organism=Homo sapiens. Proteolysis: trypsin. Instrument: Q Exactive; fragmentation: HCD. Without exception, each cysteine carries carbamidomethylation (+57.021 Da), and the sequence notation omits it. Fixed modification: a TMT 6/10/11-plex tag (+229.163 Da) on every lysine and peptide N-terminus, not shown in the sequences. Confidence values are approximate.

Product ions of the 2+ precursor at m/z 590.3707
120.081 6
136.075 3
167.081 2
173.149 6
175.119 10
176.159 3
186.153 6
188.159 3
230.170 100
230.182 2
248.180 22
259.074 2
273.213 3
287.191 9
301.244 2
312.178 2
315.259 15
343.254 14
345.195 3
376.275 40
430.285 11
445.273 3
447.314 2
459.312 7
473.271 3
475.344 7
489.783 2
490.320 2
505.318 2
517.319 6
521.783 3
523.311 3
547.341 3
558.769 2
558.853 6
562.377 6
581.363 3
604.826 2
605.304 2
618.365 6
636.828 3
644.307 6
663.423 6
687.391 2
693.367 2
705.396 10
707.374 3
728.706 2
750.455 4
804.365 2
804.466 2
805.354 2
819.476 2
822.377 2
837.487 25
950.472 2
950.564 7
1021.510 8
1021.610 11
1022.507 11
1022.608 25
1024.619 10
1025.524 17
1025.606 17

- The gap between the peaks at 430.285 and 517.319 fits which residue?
  The step is 87.034; serine (S) has residue mass 87.032 and matches it.

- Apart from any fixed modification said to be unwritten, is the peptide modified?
  No, nothing to report.

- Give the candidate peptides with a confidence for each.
  ISSTSVK
Posterior probability: 99%
Not ruled out: none close

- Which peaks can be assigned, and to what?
  230.170 cleaved tag
315.259 a1
343.254 b1
376.275 y1
430.285 b2
475.344 y2
517.319 b3
562.377 y3
581.363 prec-H2O++
618.365 b4
663.423 y4
687.391 b5-H2O
705.396 b5
750.455 y5
804.466 b6
819.476 y6-H2O
837.487 y6

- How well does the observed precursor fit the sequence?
  By calculation the m/z is 590.3711, which means an error of -0.7 ppm.

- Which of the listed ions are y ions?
  y1, y2, y3, y4, y5 and y6.

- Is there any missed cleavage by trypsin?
  Zero.

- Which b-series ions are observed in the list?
  b1, b2, b3, b4, b5 and b6.